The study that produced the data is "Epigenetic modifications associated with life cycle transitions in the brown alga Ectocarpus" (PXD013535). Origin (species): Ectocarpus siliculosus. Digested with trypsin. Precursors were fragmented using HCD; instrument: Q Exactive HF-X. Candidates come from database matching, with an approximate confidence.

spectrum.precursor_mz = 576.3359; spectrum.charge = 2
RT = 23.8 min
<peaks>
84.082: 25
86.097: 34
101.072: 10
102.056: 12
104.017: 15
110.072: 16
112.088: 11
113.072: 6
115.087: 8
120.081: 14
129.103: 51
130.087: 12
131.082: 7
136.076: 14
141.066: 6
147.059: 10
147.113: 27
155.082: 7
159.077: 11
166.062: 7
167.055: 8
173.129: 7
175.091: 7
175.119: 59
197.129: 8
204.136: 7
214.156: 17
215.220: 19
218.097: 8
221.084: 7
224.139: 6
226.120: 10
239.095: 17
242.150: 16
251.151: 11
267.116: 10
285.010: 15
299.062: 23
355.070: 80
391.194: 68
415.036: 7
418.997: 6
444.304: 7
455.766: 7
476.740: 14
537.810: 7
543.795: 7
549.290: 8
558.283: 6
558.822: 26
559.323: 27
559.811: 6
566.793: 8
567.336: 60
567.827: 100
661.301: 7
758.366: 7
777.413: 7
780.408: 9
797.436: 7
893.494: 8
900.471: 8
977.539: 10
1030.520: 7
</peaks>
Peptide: QLISHEIRR
Confidence: fairly high, 95%
Competing matches: none close
PTMs: none | Bonds covered: 4 of 8 | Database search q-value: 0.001 | Species: Ectocarpus siliculosus | Neutral mass: 1150.657 Da
Ion assignments: 86.097 Imm-L/I | 101.072 a1 | 102.056 Imm-E | 110.072 Imm-H | 112.088 Imm-R-NH3 | 175.119 y1 | 214.156 a2 | 224.139 b2-H2O | 242.150 b2 | 444.304 y3 | 455.766 y7²⁺ | 567.336 prec-H2O²⁺ | 567.827 prec-NH3²⁺ | 780.408 y6-NH3 | 797.436 y6 | 893.494 y7-NH3 | 977.539 b8